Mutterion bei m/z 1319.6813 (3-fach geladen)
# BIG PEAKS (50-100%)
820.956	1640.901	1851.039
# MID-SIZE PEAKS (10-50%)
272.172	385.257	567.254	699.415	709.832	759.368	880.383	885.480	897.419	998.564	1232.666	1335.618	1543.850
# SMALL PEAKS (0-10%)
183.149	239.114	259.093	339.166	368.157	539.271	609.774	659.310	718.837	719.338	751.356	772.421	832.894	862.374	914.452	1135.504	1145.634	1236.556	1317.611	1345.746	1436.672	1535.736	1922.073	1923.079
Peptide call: THEAGAPSEPSATVTVEELEAPLPPTLSFLGESAGVLPR
Assignment confidence: 99%
Mods: none | Theoretical neutral mass: 3956.0055 Da | Precursor mass error: +4.2 ppm | Share of listed intensity explained: 94% | Bond coverage: 23 of 38 | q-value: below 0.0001 | From protein: Alpha-1B-glycoprotein (A1BG, A0A6P9F6J9) | Residues: 52-90 | Measured neutral mass: 3956.022 Da
Fragment ions:
ion	m/z
b2	239.114
int. EE	259.093
y2	272.172
b3	368.157
y3	385.257
b6	567.254
b13-H2O++	609.774
b14-H2O++	659.310
y7	699.415
b15-H2O++	709.832
b15++	718.837
b15++ M+1	719.338
b16-H2O++	759.368
y16++	820.956
b17++	832.894
b9-H2O	862.374
b9	880.383
y9	885.480
b18++	897.419
y10	998.564
b12	1135.504
y11	1145.634
y12	1232.666
b13	1236.556
b14-H2O	1317.611
b14	1335.618
y13	1345.746
b15	1436.672
b16	1535.736
y15	1543.850
y16	1640.901
y18	1851.039
y19	1922.073
y19 M+1	1923.079

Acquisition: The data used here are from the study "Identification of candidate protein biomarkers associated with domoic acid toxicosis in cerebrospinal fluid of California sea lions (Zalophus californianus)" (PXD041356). The sample analysed here came from Zalophus californianus. Experimental condition: material: cerebrospinal fluid; setting: stranded animals in rehabilitation, collected post-mortem. The peptides result from digestion with trypsin. The measurements were made on Orbitrap Fusion Lumos.